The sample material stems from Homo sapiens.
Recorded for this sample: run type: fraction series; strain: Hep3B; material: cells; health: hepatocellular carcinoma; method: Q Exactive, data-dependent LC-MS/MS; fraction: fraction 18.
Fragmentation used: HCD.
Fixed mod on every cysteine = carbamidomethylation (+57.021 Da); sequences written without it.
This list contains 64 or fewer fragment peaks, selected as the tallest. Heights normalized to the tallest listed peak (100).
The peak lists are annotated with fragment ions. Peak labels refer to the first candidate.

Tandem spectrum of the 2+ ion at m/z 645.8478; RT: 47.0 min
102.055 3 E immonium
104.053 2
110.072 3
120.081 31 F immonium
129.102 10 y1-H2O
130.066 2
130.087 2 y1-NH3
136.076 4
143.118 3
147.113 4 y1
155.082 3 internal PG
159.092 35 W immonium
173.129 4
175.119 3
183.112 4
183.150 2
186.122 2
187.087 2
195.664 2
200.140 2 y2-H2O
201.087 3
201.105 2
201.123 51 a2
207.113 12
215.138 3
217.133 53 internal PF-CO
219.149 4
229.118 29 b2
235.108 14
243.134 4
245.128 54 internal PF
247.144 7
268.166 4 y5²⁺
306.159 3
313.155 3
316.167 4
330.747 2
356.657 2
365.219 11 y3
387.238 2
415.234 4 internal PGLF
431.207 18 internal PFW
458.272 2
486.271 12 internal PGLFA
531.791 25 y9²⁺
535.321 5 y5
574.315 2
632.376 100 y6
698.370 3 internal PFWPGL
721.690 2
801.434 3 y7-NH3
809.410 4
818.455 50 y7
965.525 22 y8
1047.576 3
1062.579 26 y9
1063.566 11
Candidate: VEPFWPGLFAK, confident, 99%
PTMs: none
Formula: C66H91N13O14
Error: +0.2 ppm
Protein: Large ribosomal subunit protein P1 (RPLP1, P05386)
Location: 39-49
Taxon: Homo sapiens
Residues the ladder does not order: V1-E2, G7-L8, F9-A10